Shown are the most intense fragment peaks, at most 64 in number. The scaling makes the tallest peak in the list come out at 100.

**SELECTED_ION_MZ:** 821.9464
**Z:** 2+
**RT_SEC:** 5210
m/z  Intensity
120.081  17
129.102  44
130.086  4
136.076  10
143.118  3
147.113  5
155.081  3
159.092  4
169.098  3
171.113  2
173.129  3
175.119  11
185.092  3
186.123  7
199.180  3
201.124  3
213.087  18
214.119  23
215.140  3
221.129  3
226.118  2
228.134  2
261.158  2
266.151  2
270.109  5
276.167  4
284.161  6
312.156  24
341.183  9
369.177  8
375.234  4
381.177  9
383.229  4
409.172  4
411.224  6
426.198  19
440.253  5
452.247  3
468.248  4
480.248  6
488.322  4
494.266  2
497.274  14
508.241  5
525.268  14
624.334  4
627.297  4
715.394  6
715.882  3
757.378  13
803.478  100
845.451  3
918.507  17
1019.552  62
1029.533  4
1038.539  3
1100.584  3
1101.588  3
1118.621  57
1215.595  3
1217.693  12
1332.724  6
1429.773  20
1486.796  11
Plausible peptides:
1) (cam)-VGPDVVTDPAFLVTR	80%
Measured neutral mass: 1641.878 Da
Peak assignments: imm F 120.081; a1 129.102; int GP 155.081; int PA 169.098; int VT-CO 173.129; y1 175.119; int PD-CO 185.092; a2 186.123; int VT 201.124; int PD 213.087; b2 214.119; int FL 261.158; int GPD 270.109; y2 276.167; int PDV 312.156; int GPDV 369.177; y3 375.234; int PDVV 411.224; b4 426.198; y4 488.322; a5 497.274; b5 525.268; b6 624.334; int PDVVTD 627.297; y13++ 715.394; y7 803.478; y8 918.507; y9 1019.552; y10-NH3 1101.588; y10 1118.621; y11 1217.693; y12 1332.724; y13 1429.773; y14 1486.796

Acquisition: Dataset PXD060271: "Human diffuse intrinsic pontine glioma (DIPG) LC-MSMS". Species sampled: Homo sapiens. Sample conditions: material: cells; extract: anti-Flag immunoprecipitation. Protease for the digest: trypsin. Acquisition details: instrument Q Exactive HF, fragmentation HCD.